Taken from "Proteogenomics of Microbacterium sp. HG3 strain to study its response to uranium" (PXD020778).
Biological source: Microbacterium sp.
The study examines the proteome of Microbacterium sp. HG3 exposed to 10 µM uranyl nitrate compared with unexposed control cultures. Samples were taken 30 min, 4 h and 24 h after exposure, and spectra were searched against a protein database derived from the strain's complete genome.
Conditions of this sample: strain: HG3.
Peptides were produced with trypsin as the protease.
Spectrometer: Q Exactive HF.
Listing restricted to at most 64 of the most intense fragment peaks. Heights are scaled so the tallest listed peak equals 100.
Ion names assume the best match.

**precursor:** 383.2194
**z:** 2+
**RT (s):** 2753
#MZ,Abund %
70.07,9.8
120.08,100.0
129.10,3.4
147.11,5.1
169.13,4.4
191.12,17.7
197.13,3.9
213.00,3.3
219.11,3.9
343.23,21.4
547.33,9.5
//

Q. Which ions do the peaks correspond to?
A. {"y1+ +K": 147.11, "y3+ +PV": 343.23, "y5+ +GF": 547.33, "b2+ +FA": 219.11, "y1-H2O+": 129.10, "a2+": 191.12, "internal PV-CO": 169.13, "internal PV": 197.13, "Imm-P": 70.07, "Imm-F": 120.08}

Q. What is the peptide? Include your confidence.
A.
1. FAGFPVK - probable, 95%

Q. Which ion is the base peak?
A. Ion: Imm-F. m/z: 120.08. Corresponds to the immonium ion of phenylalanine.